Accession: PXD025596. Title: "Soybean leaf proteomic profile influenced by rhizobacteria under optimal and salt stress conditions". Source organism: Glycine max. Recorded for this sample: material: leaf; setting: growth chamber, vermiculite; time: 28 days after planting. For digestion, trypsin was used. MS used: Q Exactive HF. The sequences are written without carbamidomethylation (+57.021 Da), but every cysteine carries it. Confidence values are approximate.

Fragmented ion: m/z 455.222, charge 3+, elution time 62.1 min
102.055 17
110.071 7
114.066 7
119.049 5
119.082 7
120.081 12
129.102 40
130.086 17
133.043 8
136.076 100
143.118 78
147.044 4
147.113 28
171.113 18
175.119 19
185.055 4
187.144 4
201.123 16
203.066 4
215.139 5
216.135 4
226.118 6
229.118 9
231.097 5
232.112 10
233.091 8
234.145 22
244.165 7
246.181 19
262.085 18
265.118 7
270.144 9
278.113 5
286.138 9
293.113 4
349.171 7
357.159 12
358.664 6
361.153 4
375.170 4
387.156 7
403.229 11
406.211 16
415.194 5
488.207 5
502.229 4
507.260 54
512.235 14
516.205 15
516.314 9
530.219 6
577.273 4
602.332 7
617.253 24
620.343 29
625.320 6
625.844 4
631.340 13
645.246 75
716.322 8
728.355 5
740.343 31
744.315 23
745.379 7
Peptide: DDREEVLTCVK
Posterior probability: 99%
Lower-ranked matches: none close
Modified residues: only the fixed ones
Formula: C55H94N16O22S
Matched intensity: 44%
Source protein: MD-2-related lipid-recognition domain-containing protein (C6T2C1)
Measured neutral mass: 1362.644 Da
Order not shown by the fragments: D1-E4
Assigned peaks: 147.113 y1+ | 246.181 y2+ | 406.211 y3+ | 507.260 y4+ | 620.343 y5+ | 516.205 b4+ | 645.246 b5+ | 744.315 b6+ | 129.102 y1-H2O+ | 130.086 y1-NH3+ | 602.332 y5-H2O+ | 203.066 a2+ | 488.207 a4+ | 617.253 a5+ | 716.322 a6+ | 357.159 int. LTC-H2O | 361.153 int. TCV | 375.170 int. LTC | 415.194 int. REE | 530.219 int. DREE | 102.055 imm(E) | 133.043 imm(C(cam))
Looks chimeric with: YNDLLDR [z=2] - 175.119 y1+ | 278.113 b2+ | 403.229 y3+ | 516.314 y4+ | 631.340 y5+ | 745.379 y6+